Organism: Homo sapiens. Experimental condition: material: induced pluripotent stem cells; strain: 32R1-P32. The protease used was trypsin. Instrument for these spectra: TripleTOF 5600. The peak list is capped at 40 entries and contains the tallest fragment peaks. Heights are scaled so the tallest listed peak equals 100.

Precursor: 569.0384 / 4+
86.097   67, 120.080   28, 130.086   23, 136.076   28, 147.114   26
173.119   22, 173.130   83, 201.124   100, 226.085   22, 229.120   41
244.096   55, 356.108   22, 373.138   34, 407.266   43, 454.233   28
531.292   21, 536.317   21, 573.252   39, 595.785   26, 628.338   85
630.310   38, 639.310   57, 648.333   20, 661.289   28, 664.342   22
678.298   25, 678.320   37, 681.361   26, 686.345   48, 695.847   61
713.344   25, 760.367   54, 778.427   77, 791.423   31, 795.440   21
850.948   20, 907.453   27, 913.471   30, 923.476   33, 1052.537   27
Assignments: 147.11 -> y1 | 407.27 -> y3 | 536.32 -> y4 | 907.45 -> y7 | 454.23 -> y7++ | 850.95 -> y14++ | 201.12 -> b2 | 573.25 -> b5 | 686.35 -> b6 | 913.47 -> b8 | 130.09 -> y1-NH3 | 173.13 -> a2 | 373.14 -> int(DQE) | 86.10 -> imm(L/I) | 120.08 -> imm(F)
Top candidate: SLDQEIARPLENENQEFLK
Certainty: probable
Also possible: -
Precursor error: -4.0 ppm; Cleavages seen: 8 of 18; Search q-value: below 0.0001; Taxon: Homo sapiens; Neutral mass: 2272.124 Da; Stretches of unproven order: S1-L2, D3-E5, A7-R8, P9-N12, E13-Q15, F17-L18